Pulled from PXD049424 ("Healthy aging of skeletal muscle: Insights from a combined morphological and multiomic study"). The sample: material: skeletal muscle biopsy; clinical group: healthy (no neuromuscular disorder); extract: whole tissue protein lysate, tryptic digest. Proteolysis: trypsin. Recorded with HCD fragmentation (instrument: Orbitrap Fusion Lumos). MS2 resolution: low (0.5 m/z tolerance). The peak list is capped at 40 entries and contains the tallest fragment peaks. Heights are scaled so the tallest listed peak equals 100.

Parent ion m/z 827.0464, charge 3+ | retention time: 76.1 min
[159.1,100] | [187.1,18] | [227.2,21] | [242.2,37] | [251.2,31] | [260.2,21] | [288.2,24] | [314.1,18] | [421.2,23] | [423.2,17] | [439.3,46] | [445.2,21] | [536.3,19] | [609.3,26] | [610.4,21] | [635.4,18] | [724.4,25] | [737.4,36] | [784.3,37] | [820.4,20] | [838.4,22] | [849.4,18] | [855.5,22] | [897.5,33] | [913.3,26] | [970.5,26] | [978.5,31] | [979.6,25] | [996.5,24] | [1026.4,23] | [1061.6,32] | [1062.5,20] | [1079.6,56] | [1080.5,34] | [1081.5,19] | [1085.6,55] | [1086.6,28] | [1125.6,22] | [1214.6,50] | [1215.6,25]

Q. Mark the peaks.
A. 439.3 -> y4; 609.3 -> y6 +GI; 724.4 -> y7 +D; 855.5 -> y8 +M; 970.5 -> y9 +D; 1085.6 -> y10 +D; 1214.6 -> y11 +E; 897.5 -> y15++; 242.2 -> b2 +LK; 849.4 -> b7; 978.5 -> b8 +E; 1079.6 -> b9 +T; 421.2 -> y4-H2O; 1061.6 -> b9-H2O; 159.1 -> imm W; 1080.5 -> b9 iso1; 1086.6 -> y10 iso1; 1215.6 -> y11 iso1

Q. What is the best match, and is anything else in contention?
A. LKPESMYETWEDDMDGIHIVA (high, 99%)

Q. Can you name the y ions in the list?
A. y4, y6, y7, y8, y9, y10, y11 and y15.

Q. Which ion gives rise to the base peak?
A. Ion: imm W. m/z: 159.1. Corresponds to the immonium ion of tryptophan.